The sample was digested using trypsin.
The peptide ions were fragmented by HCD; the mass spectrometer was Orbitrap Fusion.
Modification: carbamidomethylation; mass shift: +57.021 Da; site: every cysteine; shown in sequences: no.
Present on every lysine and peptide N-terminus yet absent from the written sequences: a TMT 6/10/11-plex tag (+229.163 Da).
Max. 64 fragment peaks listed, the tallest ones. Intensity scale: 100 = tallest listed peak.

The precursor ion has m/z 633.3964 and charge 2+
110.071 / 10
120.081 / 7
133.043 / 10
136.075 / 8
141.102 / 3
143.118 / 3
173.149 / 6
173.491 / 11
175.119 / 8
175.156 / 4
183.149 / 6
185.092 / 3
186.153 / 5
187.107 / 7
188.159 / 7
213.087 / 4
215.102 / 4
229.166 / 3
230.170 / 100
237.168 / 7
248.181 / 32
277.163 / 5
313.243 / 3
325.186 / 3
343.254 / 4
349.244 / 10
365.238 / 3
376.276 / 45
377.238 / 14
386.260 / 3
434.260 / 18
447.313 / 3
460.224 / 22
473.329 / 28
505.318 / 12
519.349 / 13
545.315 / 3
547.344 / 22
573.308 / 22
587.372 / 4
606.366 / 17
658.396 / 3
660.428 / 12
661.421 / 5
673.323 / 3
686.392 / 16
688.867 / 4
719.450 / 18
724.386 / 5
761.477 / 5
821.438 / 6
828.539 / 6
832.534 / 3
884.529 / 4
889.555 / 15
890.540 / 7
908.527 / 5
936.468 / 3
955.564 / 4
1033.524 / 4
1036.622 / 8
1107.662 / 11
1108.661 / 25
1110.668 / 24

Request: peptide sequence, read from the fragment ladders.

Precursor m/z 633.3964 at 2+ works out to 1264.778 Da neutral mass.

Beginning at water plus a proton (19.018), read the y ions from the C-terminus:
y1 376.276: +357.258 = K(+229.16)
y2 505.318: +129.042 = E
y3 606.366: +101.048 = T
y4 719.450: +113.084 = L/I
y5 832.534: +113.084 = L/I
y6 889.555: +57.021 = G
From the final y ion to the whole peptide (MH+): 376.23 = F with the terminal +229.16

b-ion ladder, read starting at the N-terminus, from a single proton (1.007):
b1 377.238: +376.231 = F with the terminal +229.16
b2 434.260: +57.022 = G
b3 547.344: +113.084 = L/I
b4 660.428: +113.084 = L/I
b5 761.477: +101.049 = T
The whole peptide (MH+ - H2O) lies 486.30 above the last b ion, matching perhaps E + K(+229.16) (order unknown)

Answer: the peptide is FGILTEK, with calculated mass 1264.780 Da. Caveat: nothing in these steps tells L from I.

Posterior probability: 99%
Fragment ions: 376.28 -> y1+; 505.32 -> y2+; 606.37 -> y3+; 719.45 -> y4+; 832.53 -> y5+; 889.56 -> y6+; 377.24 -> b1+; 434.26 -> b2+; 547.34 -> b3+; 660.43 -> b4+; 761.48 -> b5+; 349.24 -> a1+; 519.35 -> a3+; 120.08 -> imm(F); 230.17 -> tag ion